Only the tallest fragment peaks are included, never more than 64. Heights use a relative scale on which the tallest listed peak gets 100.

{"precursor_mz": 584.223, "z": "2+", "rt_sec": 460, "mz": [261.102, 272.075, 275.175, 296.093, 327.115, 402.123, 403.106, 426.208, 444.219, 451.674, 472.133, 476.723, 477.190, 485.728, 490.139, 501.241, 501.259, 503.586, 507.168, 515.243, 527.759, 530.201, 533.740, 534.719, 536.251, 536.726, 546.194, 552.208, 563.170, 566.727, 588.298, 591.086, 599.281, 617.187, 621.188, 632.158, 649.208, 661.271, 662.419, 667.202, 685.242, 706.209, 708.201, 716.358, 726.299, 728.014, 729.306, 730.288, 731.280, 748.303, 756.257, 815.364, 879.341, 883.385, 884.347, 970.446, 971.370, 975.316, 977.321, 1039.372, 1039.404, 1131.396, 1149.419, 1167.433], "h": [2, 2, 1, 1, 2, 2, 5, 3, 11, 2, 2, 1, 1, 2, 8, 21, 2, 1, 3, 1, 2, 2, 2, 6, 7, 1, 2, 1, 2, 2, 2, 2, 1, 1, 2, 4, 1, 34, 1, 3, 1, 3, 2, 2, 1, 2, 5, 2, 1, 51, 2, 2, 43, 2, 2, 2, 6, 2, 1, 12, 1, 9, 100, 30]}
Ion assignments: 444.219 [y4] | 501.241 [y5] | 661.271 [y6] | 748.303 [y7] | 879.341 [y8] | 1039.372 [y9] | 507.168 [b4] | 667.202 [b5] | 426.208 [y4-18] | 730.288 [y7-18] | 731.280 [y7-17] | 402.123 [b3-18] | 403.106 [b3-17] | 490.139 [b4-17] | 706.209 [b6-18] | 975.316 [b9-18] | 261.102 [a2] | 1167.433 [p]
Assignment: QC(+57.02)MSC(+57.02)GPGDR
Certainty: almost certain
Modifications: carbamidomethylation on C2 and carbamidomethylation on C5; Elemental formula: C42H70N16O17S3; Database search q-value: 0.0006; Order not fixed by the main ion series: P7-R10

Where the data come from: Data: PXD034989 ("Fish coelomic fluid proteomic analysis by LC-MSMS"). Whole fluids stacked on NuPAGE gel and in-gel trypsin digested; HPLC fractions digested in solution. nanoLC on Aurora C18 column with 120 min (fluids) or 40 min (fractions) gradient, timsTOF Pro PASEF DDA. The sample: organism: Oncorhynchus mykiss. The protein sample was treated with trypsin for digestion. The instrument in this experiment was timsTOF Pro.